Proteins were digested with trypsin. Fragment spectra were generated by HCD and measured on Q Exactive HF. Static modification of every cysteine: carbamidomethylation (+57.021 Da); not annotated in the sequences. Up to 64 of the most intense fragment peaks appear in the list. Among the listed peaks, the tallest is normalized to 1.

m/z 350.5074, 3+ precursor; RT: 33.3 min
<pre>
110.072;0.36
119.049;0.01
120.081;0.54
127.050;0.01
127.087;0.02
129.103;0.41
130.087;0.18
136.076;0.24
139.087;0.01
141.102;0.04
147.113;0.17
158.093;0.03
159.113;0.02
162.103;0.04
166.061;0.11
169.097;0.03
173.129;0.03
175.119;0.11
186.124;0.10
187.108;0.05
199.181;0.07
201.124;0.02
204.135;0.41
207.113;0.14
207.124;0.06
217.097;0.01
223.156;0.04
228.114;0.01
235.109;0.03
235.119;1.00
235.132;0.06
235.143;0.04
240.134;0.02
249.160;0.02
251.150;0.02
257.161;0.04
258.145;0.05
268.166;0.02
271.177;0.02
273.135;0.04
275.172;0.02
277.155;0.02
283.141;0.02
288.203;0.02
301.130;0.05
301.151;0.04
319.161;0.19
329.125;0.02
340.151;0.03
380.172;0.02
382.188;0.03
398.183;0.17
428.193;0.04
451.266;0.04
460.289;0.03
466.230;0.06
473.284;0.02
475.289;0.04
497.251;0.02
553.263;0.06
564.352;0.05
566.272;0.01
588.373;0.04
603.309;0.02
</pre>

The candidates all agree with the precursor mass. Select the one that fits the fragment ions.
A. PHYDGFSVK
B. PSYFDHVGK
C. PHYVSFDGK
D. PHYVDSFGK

C, namely PHYVSFDGK.

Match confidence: 99%
Explained peaks: y1 +K (147.113), y2 +G (204.135), y3 +D (319.161), y4 +F (466.230), y5 +S (553.263), b2 +PH (235.119), b3 +Y (398.183), b4 +V (497.251), y1-H2O (129.103), y1-NH3 (130.087), y2-H2O (186.124), y2-NH3 (187.108), y3-H2O (301.151), b3-H2O (380.172), b5-H2O (566.272), a2 (207.124), SF-CO internal (207.113), SF-H2O internal (217.097), SF internal (235.109), HY-CO internal (273.135), HY internal (301.130), imm(H) (110.072), imm(F) (120.081), imm(Y) (136.076)